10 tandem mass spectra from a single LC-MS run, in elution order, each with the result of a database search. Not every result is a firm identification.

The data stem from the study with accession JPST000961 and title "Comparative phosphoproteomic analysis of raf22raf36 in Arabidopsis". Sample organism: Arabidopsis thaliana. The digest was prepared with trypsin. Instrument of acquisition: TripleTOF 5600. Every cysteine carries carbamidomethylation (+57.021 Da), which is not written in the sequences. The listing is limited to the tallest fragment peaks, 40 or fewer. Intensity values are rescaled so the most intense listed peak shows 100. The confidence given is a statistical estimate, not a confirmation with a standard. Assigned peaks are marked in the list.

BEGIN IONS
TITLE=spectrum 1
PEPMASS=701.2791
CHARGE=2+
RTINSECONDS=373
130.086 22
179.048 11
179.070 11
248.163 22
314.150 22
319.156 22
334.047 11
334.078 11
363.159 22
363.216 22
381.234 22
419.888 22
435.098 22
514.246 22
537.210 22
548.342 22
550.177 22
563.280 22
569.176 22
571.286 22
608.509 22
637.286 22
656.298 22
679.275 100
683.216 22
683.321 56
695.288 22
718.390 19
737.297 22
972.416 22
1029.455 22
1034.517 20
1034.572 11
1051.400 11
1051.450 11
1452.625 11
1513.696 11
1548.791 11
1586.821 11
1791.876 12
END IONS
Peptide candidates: no reliable match

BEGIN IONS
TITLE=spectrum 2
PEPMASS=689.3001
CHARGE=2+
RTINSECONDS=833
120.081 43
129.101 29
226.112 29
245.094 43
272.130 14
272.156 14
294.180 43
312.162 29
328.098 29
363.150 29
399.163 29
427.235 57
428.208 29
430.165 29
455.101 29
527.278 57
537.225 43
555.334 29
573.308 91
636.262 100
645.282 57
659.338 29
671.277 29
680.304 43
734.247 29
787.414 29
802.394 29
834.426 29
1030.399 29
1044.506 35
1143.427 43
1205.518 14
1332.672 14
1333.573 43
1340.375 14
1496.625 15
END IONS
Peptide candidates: no reliable match

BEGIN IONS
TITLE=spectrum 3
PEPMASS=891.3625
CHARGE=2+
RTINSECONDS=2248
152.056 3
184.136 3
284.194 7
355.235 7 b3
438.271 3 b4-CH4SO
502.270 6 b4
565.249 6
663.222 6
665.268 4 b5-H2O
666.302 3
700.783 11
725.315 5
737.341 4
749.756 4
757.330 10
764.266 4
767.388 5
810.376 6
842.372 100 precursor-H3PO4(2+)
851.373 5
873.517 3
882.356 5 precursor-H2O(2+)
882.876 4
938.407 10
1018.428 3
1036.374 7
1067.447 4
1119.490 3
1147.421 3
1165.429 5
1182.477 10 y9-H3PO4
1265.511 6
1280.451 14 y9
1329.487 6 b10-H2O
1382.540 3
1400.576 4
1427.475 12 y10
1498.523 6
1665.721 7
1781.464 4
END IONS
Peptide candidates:
  QLLM[Oxidation]T[Phospho]LCHSS[Phospho]CKK (prob. 15%)
  QLLM[Oxidation]T[Phospho]LCHS[Phospho]SCKK (prob. 15%)
  QLLM[Oxidation]TLCHS[Phospho]S[Phospho]CKK (prob. 15%)
  other (prob. 55%)
Same sequence; the site is what is uncertain.

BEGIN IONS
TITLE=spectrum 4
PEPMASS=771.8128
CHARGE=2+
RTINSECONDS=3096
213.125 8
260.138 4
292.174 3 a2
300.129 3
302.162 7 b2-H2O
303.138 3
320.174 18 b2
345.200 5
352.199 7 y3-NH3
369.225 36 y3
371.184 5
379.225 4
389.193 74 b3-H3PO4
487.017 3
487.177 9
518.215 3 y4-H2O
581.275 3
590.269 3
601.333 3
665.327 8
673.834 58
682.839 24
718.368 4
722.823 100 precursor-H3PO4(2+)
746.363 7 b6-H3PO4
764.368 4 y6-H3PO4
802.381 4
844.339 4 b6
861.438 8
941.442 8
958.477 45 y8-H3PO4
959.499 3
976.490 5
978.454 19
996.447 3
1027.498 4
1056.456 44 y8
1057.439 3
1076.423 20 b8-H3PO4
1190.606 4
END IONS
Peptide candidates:
  RYS[Phospho]PPYYS[Phospho]PPR (prob. 99%)
Molecular formula: C65H93N17O23P2 | Calculated mass: 1541.6105 Da | Order taken from the database: R1-Y2, P4-Y6, Y7-S8, P9-R11

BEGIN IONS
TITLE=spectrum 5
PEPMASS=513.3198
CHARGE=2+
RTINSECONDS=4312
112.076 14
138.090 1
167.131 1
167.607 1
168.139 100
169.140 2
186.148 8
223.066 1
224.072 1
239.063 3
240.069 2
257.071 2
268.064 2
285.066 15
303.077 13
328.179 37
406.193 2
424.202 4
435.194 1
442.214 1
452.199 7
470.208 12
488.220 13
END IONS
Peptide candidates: not identified

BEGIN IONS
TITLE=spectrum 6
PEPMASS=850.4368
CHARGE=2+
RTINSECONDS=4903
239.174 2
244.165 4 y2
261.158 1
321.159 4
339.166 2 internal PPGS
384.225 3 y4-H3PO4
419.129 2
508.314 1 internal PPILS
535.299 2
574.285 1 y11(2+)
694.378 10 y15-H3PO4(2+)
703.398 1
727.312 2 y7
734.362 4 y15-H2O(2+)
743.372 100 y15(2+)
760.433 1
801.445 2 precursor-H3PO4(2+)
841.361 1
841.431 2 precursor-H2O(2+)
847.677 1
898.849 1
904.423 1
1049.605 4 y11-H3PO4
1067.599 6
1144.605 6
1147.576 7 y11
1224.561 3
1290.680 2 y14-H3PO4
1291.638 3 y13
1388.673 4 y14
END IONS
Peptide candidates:
  LTPPGSPPILSASGT[Phospho]PK (prob. 65%)
  LTPPGSPPILSAS[Phospho]GTPK (prob. 10%)
  LTPPGSPPILS[Phospho]ASGTPK (prob. 10%)
Same sequence; the site is what is uncertain.

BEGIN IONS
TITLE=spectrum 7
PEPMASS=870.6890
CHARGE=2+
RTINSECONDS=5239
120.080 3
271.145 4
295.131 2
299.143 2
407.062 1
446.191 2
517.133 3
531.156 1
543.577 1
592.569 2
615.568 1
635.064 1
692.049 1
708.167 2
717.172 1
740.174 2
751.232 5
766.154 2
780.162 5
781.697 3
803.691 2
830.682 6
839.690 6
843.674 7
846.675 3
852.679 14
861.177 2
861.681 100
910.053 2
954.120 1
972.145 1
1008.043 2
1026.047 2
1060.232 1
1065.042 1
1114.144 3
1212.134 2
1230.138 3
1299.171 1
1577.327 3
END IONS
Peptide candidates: not identified

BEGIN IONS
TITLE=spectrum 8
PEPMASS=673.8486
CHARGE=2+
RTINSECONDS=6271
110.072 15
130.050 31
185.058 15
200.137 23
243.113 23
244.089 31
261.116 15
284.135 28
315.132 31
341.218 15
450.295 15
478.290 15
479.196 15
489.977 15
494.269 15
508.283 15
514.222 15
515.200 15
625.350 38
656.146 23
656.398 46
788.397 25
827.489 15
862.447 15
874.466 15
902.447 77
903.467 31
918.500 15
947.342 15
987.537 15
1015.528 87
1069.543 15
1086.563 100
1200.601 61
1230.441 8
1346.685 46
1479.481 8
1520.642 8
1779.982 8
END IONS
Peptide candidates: unidentified

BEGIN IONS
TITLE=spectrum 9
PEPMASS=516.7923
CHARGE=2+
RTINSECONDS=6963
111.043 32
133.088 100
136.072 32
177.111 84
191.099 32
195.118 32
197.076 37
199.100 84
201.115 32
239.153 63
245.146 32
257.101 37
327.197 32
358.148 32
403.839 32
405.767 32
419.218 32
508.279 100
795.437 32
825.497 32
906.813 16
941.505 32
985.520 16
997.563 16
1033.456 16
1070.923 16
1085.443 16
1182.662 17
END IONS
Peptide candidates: no peptide assigned

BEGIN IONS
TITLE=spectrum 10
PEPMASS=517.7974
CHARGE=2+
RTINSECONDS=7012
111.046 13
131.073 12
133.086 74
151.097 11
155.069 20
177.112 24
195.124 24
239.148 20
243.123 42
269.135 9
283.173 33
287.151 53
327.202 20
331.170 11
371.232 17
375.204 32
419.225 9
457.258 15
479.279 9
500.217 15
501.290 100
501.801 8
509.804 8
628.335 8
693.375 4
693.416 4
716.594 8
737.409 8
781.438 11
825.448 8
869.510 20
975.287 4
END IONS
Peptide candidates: no peptide assigned